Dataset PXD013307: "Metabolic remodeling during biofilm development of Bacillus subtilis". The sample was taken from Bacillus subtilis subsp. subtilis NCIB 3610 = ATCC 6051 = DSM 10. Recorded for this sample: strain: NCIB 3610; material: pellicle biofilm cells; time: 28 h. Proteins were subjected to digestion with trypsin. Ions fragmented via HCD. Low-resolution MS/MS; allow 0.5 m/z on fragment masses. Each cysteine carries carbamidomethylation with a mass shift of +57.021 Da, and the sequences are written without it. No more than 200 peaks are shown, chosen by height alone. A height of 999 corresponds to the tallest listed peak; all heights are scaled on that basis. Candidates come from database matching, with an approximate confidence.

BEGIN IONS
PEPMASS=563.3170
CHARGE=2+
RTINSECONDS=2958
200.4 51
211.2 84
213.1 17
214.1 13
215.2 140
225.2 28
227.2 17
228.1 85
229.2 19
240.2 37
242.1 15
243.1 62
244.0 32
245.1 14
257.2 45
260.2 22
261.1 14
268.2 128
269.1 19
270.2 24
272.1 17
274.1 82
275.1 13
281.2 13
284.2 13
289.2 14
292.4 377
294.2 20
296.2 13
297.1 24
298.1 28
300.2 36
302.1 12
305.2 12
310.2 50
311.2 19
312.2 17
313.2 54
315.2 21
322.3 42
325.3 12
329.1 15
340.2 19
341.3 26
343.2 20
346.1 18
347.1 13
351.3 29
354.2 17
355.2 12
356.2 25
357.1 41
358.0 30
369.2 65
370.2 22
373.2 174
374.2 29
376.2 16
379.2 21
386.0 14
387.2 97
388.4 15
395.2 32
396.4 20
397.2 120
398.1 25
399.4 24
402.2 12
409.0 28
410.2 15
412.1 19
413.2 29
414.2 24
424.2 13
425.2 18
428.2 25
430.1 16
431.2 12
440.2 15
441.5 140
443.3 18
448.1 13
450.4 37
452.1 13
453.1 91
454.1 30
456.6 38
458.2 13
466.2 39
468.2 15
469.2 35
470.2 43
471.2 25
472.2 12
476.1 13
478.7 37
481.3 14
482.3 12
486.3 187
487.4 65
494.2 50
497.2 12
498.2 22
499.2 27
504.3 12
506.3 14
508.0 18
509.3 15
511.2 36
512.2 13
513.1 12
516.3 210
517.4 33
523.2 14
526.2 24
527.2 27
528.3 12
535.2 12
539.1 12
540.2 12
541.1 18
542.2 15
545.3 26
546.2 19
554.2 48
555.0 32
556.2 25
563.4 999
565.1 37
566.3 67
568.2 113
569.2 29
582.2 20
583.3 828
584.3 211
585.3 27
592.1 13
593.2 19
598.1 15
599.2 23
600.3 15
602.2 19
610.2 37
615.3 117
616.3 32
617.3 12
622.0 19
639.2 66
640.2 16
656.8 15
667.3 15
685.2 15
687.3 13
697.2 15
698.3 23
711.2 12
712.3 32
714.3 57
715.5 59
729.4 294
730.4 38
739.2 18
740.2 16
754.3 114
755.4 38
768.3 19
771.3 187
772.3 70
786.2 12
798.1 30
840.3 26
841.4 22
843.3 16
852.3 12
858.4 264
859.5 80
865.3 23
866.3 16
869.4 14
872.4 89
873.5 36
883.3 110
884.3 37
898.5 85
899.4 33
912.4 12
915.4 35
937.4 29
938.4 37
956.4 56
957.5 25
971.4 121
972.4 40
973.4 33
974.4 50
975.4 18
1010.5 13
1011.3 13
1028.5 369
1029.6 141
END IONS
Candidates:
  PGLENVEIVR, 99%
Modified residues: none | Monoisotopic mass: 1124.6190 Da | Error: +0.4 ppm | Cleavages seen: 8 of 9 | Source protein: Methylenetetrahydrofolate--tRNA-(uracil-5-)-methyltransferase TrmFO (trmFO, P39815) | Organism: Bacillus subtilis | Order not shown by the fragments: V9-R10
Peak labels: a3 (240.2) | y2-17 (257.2) | b3 (268.2) | y2 (274.1) | b4-18 (379.2) | y3 (387.2) | y3 M+1 (388.4) | b4 (397.2) | b4 M+1 (398.1) | y8(2+) (486.3) | b5-17 (494.2) | b5 (511.2) | b5 M+1 (512.2) | y4 (516.3) | y4 M+1 (517.4) | b6-17 (593.2) | y5 (615.3) | y5 M+1 (616.3) | y6 (729.4) | y6 M+1 (730.4) | y7 (858.4) | y7 M+1 (859.5) | y8 (971.4) | y8 M+1 (972.4) | y9 (1028.5) | y9 M+1 (1029.6)